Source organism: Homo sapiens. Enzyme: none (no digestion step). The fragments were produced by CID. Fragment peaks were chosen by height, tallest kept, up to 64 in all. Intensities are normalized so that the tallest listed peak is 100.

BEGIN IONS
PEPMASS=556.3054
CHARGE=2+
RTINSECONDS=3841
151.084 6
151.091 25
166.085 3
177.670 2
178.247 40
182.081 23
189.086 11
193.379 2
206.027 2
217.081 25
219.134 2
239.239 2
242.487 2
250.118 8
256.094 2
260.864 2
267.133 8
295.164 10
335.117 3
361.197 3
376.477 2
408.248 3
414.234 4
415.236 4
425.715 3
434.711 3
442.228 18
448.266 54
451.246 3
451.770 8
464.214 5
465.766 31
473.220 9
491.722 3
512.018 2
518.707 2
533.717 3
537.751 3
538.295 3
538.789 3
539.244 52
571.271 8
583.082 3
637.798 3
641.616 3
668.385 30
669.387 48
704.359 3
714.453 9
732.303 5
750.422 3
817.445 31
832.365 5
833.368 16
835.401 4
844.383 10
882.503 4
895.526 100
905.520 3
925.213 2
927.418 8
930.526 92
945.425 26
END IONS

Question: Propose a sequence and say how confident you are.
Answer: SEPKVYLLY - very high

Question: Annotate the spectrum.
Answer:
182.081	y1
295.164	y2
408.248	y3
895.526	y7
448.266	y7^2+
217.081	b2
442.228	b4
704.359	b6
817.445	b7
930.526	b8
465.766	b8^2+
189.086	a2
414.234	a4
714.453	internal PKVYLL

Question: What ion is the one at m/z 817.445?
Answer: The peak at m/z 817.445 is the ion b7, which here means the first 7 residues (SEPKVYL), charge 1+.

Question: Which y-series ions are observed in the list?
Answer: y1, y2, y3 and y7.